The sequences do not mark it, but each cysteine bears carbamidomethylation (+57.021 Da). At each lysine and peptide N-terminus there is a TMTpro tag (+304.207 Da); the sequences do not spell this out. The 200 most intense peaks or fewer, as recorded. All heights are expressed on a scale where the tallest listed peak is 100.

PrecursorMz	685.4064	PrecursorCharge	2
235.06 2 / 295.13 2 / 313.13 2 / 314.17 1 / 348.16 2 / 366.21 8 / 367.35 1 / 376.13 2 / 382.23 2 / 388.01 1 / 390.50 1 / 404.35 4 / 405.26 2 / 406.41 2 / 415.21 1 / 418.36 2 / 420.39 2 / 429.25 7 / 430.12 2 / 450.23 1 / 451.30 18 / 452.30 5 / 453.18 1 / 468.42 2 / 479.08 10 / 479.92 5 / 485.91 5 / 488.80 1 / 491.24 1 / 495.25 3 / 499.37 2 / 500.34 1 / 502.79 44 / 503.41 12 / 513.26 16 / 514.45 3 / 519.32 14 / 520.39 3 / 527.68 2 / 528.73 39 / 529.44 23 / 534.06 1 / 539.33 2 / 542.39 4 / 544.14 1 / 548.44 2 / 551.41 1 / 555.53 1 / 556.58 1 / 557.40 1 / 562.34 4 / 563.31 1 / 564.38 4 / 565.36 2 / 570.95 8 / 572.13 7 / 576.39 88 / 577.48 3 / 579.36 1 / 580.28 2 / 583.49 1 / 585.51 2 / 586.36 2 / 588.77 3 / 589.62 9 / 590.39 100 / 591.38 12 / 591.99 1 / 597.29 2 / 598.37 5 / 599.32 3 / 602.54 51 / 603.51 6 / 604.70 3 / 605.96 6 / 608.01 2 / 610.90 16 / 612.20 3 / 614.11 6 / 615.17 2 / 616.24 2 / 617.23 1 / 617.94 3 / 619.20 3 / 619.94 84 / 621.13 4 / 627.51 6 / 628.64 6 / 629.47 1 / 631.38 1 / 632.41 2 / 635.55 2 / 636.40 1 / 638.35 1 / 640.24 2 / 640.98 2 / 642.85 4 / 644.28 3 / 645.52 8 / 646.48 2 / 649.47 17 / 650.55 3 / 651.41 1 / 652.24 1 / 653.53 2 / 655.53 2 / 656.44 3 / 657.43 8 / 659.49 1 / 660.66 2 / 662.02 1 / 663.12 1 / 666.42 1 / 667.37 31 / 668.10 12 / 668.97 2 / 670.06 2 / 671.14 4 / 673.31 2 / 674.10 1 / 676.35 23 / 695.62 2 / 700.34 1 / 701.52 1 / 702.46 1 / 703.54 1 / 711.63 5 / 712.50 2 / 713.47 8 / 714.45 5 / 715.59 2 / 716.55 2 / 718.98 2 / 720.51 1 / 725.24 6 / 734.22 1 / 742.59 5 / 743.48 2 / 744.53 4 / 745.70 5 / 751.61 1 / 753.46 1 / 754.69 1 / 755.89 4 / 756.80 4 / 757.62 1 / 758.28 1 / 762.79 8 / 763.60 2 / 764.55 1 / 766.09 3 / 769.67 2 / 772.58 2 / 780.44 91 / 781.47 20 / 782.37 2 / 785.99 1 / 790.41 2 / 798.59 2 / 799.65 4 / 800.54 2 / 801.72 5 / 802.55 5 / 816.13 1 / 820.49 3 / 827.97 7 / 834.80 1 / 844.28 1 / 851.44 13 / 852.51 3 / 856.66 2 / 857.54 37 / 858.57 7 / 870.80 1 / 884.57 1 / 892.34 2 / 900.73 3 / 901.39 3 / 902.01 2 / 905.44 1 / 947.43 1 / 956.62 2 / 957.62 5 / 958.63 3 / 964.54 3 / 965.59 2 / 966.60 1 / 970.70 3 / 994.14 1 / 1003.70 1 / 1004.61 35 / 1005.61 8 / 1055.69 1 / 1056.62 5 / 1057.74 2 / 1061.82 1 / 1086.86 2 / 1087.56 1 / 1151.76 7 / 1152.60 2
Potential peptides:
1) TLAPGLFFSL, probability 98%
PTMs: only the fixed ones; Cleavages seen: 5 of 9; Species: Homo sapiens; Cleavage: one end was not made by the enzyme; Residues whose order the peaks leave open: P4-L6, F8-L10
Ions assigned: y3 (366.21), y4 (513.26), y7 (780.44), y8 (851.44), y9 (964.54), b3 (590.39), b6 (857.54), b7 (1004.61), y4-H2O (495.25), b7+i (1005.61)

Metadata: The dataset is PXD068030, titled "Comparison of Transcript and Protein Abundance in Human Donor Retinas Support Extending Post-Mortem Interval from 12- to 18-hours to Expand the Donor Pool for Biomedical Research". Taxon: Homo sapiens. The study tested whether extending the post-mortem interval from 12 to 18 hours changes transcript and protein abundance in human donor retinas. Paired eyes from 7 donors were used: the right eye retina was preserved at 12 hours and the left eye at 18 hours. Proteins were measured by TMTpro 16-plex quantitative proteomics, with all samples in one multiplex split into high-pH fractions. Conditions of this sample: material: retina (macular punch inferior to fovea); mixed in multiplex: post-mortem interval 12 h and 18 h, 7 donors; fraction: high pH fraction 33% acetonitrile. The peptides result from digestion with trypsin. The instrument was Orbitrap Eclipse, and the fragmentation method was CID.